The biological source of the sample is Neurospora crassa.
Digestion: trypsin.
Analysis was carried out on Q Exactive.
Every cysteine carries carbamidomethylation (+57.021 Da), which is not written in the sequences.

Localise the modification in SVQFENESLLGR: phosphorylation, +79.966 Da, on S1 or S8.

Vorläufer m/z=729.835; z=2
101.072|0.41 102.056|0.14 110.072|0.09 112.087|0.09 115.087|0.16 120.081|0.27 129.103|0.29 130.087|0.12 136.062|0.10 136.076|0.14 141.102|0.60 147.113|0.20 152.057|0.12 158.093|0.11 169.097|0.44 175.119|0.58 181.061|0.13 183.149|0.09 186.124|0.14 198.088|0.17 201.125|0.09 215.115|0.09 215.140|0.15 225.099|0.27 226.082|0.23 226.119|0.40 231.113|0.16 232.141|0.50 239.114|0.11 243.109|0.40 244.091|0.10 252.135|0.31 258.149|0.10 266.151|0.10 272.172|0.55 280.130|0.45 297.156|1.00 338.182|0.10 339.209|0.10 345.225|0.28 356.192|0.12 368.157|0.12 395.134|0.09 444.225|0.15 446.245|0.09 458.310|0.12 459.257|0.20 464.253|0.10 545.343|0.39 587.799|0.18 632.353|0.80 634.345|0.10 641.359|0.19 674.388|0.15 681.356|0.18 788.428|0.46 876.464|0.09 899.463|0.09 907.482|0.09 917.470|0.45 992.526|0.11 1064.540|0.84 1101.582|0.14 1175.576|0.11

S1 carries the modification: S(ph)VQFENESLLGR. Compatible with y7 at 788.428, y8 at 917.470 and y9 at 1064.540: S1. Not compatible: S8.

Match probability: 99%
Peak annotations: {"101.072": "immonium Q", "102.056": "immonium E", "112.087": "immonium R-NH3", "120.081": "immonium F", "158.093": "y1-NH3", "169.097": "b2-H3PO4", "175.119": "y1", "201.125": "internal SL", "215.115": "y2-NH3", "226.082": "internal EN-H2O", "232.141": "y2", "244.091": "internal EN", "297.156": "b3-H3PO4", "345.225": "y3", "395.134": "b3", "444.225": "b4-H3PO4", "458.310": "y4", "545.343": "y5", "587.799": "y10-H2O++", "674.388": "y6", "788.428": "y7", "899.463": "y8-H2O", "917.470": "y8", "1064.540": "y9", "1175.576": "y10-NH3"}